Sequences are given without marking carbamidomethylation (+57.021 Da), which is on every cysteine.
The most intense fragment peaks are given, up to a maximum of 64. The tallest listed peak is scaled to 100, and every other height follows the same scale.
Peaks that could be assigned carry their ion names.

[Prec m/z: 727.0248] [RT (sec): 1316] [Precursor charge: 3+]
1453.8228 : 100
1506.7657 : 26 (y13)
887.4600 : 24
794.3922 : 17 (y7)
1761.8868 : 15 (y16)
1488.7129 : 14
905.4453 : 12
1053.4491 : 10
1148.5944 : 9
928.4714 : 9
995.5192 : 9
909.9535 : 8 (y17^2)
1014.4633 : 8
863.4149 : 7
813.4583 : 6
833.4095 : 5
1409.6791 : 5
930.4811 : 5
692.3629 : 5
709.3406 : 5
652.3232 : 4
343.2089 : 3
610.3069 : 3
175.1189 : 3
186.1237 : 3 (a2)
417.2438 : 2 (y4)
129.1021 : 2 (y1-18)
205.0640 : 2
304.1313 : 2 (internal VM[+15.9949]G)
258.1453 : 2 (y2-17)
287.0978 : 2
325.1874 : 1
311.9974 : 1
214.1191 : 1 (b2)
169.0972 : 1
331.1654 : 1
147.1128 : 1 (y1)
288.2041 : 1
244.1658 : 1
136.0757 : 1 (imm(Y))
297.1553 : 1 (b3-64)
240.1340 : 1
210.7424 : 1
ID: NVM[+15.9949]GPSAPFTNRPDYVAAQK - probable, 90%
PTMs: oxidation on M3 | Chemical formula: C95H147N27O30S | Mass error: -0.1 ppm | Organism: Chlamydomonas reinhardtii | Residues whose order the peaks leave open: N1-V2, P5-A7, P8-P13, D14-V16, A17-Q19

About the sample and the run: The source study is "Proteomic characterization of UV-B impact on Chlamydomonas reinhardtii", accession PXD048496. The biological source of the sample is Chlamydomonas reinhardtii. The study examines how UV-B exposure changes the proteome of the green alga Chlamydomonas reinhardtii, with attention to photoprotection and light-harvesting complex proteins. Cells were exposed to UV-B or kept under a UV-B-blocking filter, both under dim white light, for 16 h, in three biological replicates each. Recorded for this sample: material: cells, membrane-enriched pellet; treatment: control (UV-B blocked); time: 16 h; medium: High Salt Medium. Proteolysis was carried out with trypsin. The spectra were recorded on Q Exactive HF.